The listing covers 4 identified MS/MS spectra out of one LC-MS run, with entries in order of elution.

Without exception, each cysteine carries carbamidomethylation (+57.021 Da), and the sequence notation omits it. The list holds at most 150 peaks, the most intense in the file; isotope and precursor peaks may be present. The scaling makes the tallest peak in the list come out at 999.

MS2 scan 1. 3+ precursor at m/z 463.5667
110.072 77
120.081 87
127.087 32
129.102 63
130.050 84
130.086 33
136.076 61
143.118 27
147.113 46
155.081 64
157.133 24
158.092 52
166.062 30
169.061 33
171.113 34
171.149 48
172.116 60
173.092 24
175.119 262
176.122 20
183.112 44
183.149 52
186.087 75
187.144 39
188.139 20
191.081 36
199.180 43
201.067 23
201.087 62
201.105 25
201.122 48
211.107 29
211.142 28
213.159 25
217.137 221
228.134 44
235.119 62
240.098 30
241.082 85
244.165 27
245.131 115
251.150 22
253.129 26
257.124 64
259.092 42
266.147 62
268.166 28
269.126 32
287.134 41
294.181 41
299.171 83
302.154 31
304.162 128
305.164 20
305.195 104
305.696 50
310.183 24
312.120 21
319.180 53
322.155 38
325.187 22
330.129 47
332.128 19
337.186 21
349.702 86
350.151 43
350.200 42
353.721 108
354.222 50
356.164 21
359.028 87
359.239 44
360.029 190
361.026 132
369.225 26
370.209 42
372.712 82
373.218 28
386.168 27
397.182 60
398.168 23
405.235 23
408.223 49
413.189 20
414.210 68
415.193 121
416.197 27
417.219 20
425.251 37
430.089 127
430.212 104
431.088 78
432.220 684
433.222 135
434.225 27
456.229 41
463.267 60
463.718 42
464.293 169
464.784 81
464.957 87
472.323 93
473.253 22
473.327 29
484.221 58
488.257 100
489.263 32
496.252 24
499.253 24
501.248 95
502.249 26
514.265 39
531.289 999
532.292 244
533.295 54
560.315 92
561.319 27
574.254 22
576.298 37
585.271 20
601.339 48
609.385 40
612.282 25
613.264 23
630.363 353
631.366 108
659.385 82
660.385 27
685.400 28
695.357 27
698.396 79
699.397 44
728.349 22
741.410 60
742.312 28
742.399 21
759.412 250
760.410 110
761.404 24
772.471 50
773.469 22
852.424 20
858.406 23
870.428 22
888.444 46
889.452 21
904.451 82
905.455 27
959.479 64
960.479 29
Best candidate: MLGQAEEVVQER
P(correct): 0.99
Calculated monoisotopic mass: 1387.6766 Da
Mass error: +1.2 ppm
Organism: Homo sapiens
Explained peaks:
mz,ion
175.119,y1 +R
304.162,y2 +E
432.220,y3 +Q
531.289,y4 +V
266.147,y4(2+)
630.363,y5 +V
888.444,y7 +EE
959.479,y8 +A
245.131,b2 +ML
302.154,b3 +G
430.212,b4 +Q
501.248,b5 +A
858.406,b8 +EEV
158.092,y1-NH3
287.134,y2-NH3
414.210,y3-H2O
415.193,y3-NH3
514.265,y4-NH3
870.428,y7-H2O
413.189,b4-NH3
484.221,b5-NH3
612.282,b6-H2O
613.264,b6-NH3
742.312,b7-NH3
217.137,a2
473.253,a5
143.118,internal-LG-CO
171.113,internal-LG
173.092,internal-AE-CO
186.087,internal-GQ
201.087,internal-AE
228.134,internal-VQ
241.082,internal-EE-H2O
257.124,internal-GQA
259.092,internal-EE
299.171,internal-LGQ
312.120,internal-AEE-H2O
330.129,internal-AEE
370.209,internal-LGQA
386.168,internal-GQAE
176.122,y1+i
305.164,y2+i
416.197,y3-NH3+i
433.222,y3+i
434.225,y3+2i
502.249,b5+i
532.292,y4+i
533.295,y4+2i
631.366,y5+i
889.452,y7+i
960.479,y8+i

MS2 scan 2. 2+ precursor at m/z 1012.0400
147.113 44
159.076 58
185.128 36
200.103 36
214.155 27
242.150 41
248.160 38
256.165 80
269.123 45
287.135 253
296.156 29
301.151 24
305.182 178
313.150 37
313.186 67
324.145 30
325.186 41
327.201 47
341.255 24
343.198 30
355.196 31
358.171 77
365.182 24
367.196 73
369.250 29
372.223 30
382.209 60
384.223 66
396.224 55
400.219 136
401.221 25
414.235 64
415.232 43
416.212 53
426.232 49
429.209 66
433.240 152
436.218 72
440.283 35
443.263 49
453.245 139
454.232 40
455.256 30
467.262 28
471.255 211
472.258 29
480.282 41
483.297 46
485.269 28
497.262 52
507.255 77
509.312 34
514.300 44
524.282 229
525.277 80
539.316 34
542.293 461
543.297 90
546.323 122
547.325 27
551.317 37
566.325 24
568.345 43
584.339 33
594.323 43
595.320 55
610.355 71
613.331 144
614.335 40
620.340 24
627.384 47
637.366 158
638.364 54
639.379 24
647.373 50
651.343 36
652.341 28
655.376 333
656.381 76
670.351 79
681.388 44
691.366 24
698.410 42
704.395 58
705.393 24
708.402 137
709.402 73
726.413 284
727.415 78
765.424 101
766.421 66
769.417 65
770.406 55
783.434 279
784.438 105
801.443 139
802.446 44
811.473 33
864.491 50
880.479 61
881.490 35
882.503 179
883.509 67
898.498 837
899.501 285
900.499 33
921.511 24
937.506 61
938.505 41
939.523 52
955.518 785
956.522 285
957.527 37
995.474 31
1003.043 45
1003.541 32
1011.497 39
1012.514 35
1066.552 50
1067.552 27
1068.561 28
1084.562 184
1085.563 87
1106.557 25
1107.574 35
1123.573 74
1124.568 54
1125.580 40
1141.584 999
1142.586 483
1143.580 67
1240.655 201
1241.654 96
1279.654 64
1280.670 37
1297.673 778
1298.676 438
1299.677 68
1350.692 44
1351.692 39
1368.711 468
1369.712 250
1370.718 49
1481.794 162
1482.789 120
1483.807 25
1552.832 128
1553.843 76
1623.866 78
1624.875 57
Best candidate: SAQIAALAGVGEGPPGTLQGTK
P(correct): 0.99
Calculated monoisotopic mass: 2022.0746 Da
Mass error: -4.5 ppm
Organism: Homo sapiens
Explained peaks:
mz,ion
147.113,y1 +K
248.160,y2 +T
305.182,y3 +G
433.240,y4 +Q
546.323,y5 +L
647.373,y6 +T
704.395,y7 +G
801.443,y8 +P
898.498,y9 +P
955.518,y10 +G
1084.562,y11 +E
1141.584,y12 +G
1240.655,y13 +V
1297.673,y14 +G
1368.711,y15 +A
1481.794,y16 +L
1552.832,y17 +A
1623.866,y18 +A
159.076,b2 +SA
287.135,b3 +Q
400.219,b4 +I
471.255,b5 +A
542.293,b6 +A
655.376,b7 +L
726.413,b8 +A
783.434,b9 +G
882.503,b10 +V
939.523,b11 +G
1068.561,b12 +E
415.232,y4-H2O
416.212,y4-NH3
880.479,y9-H2O
937.506,y10-H2O
1066.552,y11-H2O
1123.573,y12-H2O
1279.654,y14-H2O
1350.692,y15-H2O
269.123,b3-H2O
382.209,b4-H2O
453.245,b5-H2O
454.232,b5-NH3
524.282,b6-H2O
637.366,b7-H2O
708.402,b8-H2O
765.424,b9-H2O
864.491,b10-H2O
921.511,b11-H2O
1107.574,b13-H2O
372.223,a4
443.263,a5
514.300,a6
627.384,a7
1003.043,precursor-H2O(2+)
185.128,internal-IA
200.103,internal-AQ
214.155,internal-QI-CO
242.150,internal-QI
256.165,internal-IAA
313.186,internal-AQI
325.186,internal-TLQ-H2O
327.201,internal-AALA
343.198,internal-TLQ
369.250,internal-IAAL
384.223,internal-AQIA
594.323,internal-PPGTLQ
401.221,b4+i
472.258,b5+i
543.297,b6+i
547.325,y5+i
638.364,b7-H2O+i
656.381,b7+i
705.393,y7+i
709.402,b8-H2O+i
727.415,b8+i
766.421,b9-H2O+i
784.438,b9+i
802.446,y8+i
881.490,y9-H2O+i
883.509,b10+i
899.501,y9+i
900.499,y9+2i
938.505,y10-H2O+i
956.522,y10+i
957.527,y10+2i
1003.541,precursor-H2O(2+)+i
1067.552,y11-H2O+i
1085.563,y11+i
1124.568,y12-H2O+i
1125.580,y12-H2O+2i
1142.586,y12+i
1143.580,y12+2i
1241.654,y13+i
1298.676,y14+i
1299.677,y14+2i
1351.692,y15-H2O+i
1369.712,y15+i
1370.718,y15+2i
1482.789,y16+i
1553.843,y17+i
1624.875,y18+i

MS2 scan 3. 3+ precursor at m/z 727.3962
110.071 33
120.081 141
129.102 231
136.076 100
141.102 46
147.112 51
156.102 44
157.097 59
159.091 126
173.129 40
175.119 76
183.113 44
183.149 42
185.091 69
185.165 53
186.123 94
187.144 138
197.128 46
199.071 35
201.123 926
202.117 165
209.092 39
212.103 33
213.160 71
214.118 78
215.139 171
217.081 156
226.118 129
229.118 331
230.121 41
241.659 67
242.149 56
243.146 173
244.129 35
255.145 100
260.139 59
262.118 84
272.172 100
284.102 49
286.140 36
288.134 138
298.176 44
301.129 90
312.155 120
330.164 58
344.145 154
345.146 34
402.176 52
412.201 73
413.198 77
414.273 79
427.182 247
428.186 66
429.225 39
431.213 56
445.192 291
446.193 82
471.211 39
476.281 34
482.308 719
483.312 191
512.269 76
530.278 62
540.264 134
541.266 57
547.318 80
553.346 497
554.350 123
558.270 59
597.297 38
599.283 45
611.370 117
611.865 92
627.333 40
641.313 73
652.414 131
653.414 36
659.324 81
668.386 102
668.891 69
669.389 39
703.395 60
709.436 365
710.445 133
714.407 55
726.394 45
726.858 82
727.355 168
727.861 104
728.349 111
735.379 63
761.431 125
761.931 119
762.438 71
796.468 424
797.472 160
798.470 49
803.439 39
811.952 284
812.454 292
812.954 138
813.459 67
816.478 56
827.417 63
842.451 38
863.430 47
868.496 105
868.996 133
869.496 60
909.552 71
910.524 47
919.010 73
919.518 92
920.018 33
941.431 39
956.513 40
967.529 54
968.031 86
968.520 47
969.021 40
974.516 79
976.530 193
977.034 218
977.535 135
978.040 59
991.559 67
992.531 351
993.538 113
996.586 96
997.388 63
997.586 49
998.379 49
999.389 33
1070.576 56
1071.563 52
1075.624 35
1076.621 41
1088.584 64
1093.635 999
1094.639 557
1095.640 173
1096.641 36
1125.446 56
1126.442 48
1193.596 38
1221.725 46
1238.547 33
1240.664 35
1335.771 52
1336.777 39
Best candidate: DIDTLTWNKPSLSGVAPLPR
P(correct): 0.99
Calculated monoisotopic mass: 2179.1637 Da
Mass error: +1.4 ppm
Organism: Homo sapiens
Explained peaks:
mz,ion
175.119,y1 +R
272.172,y2 +P
482.308,y4 +PL
241.659,y4(2+)
553.346,y5 +A
652.414,y6 +V
709.436,y7 +G
796.468,y8 +S
909.552,y9 +L
996.586,y10 +S
1093.635,y11 +P
547.318,y11(2+)
1221.725,y12 +K
611.370,y12(2+)
1335.771,y13 +N
668.386,y13(2+)
761.431,y14(2+) +W
811.952,y15(2+) +T
868.496,y16(2+) +L
976.530,y18(2+) +DT
229.118,b2 +DI
344.145,b3 +D
445.192,b4 +T
659.324,b6 +LT
255.145,y2-NH3
1075.624,y11-H2O
803.439,y15-NH3(2+)
967.529,y18-H2O(2+)
427.182,b4-H2O
540.264,b5-H2O
641.313,b6-H2O
941.431,b8-H2O
201.123,a2
129.102,internal-GV-CO
157.097,internal-GV
185.091,internal-PS
187.144,internal-TL-CO
197.128,internal-TL-H2O
199.071,internal-DT-H2O
215.139,internal-TL
217.081,internal-DT
226.118,internal-SGV-H2O
243.146,internal-NK
244.129,internal-SGV
260.139,internal-TW-CO
288.134,internal-TW
298.176,internal-PSL
301.129,internal-WN
312.155,internal-IDT-H2O
330.164,internal-IDT
402.176,internal-TWN
429.225,internal-WNK
431.213,internal-DTLT
159.091,Imm-W
230.121,b2+i
345.146,b3+i
428.186,b4-H2O+i
446.193,b4+i
483.312,y4+i
541.266,b5-H2O+i
554.350,y5+i
653.414,y6+i
668.891,y13(2+)+i
669.389,y13(2+)+2i
710.445,y7+i
761.931,y14(2+)+i
762.438,y14(2+)+2i
797.472,y8+i
798.470,y8+2i
812.454,y15(2+)+i
812.954,y15(2+)+2i
813.459,y15(2+)+3i
868.996,y16(2+)+i
869.496,y16(2+)+2i
968.031,y18-H2O(2+)+i
977.034,y18(2+)+i
977.535,y18(2+)+2i
978.040,y18(2+)+3i
997.586,y10+i
1076.621,y11-H2O+i
1094.639,y11+i
1095.640,y11+2i
1096.641,y11+3i
1336.777,y13+i

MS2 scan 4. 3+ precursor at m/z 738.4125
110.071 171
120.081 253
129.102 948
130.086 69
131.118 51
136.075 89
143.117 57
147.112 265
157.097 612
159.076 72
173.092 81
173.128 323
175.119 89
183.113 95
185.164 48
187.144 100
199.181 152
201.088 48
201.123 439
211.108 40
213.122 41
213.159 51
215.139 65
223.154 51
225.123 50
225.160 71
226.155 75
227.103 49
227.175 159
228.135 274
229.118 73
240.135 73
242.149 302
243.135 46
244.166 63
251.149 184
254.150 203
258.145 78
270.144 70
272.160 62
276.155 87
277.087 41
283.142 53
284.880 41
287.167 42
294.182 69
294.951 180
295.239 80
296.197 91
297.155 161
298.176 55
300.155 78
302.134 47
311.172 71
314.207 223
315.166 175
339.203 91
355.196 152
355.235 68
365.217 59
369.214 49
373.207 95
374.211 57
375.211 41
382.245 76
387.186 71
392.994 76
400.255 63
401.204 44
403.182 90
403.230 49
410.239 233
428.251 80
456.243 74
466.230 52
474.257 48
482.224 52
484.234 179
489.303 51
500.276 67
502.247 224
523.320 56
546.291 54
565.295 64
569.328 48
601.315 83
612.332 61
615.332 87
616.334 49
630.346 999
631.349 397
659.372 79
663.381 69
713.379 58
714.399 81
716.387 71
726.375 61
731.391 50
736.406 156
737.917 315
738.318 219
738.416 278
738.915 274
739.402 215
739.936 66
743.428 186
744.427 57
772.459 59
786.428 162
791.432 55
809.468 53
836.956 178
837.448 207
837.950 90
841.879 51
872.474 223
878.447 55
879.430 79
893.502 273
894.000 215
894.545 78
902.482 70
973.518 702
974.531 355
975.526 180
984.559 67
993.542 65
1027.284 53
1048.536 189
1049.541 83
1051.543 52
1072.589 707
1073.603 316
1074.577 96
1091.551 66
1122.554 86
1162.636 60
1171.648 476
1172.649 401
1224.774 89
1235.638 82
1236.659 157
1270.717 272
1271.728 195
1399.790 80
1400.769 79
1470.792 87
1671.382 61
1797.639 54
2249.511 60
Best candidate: GVASLLTTAEVVVTEIPKEEK
P(correct): 0.99
Calculated monoisotopic mass: 2212.2202 Da
Mass error: -2.1 ppm
Organism: Homo sapiens
Explained peaks:
mz,ion
147.112,y1 +K
276.155,y2 +E
630.346,y5 +PKE
872.474,y7 +EI
973.518,y8 +T
1072.589,y9 +V
1171.648,y10 +V
1270.717,y11 +V
786.428,y14(2+) +TAE
836.956,y15(2+) +T
893.502,y16(2+) +L
993.542,y18(2+) +SL
157.097,b2 +GV
228.135,b3 +A
315.166,b4 +S
428.251,b5 +L
743.428,b8 +LTT
1470.792,b15
130.086,y1-NH3
258.145,y2-H2O
387.186,y3-H2O
612.332,y5-H2O
984.559,y18-H2O(2+)
297.155,b4-H2O
410.239,b5-H2O
523.320,b6-H2O
129.102,a2
400.255,a5
738.416,precursor(3+)
159.076,internal-AS
173.092,internal-TA
173.128,internal-SL-CO
183.113,internal-SL-H2O
187.144,internal-LT-CO
199.181,internal-LL-CO
201.088,internal-AE
201.123,internal-SL
211.108,internal-EV-H2O
215.139,internal-LT
225.123,internal-EI-H2O
226.155,internal-PK
227.175,internal-LL
229.118,internal-EV
243.135,internal-EI
254.150,internal-ASL-H2O
272.160,internal-ASL
296.197,internal-SLL-H2O
300.155,internal-AEV
302.134,internal-TAE
314.207,internal-SLL
355.196,internal-PKE
401.204,internal-TAEV
403.182,internal-TTAE
631.349,y5+i
744.427,b8+i
894.000,y16(2+)+i
1172.649,y10+i
1271.728,y11+i

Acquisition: Sample: Homo sapiens. The spectra were recorded with HCD fragmentation.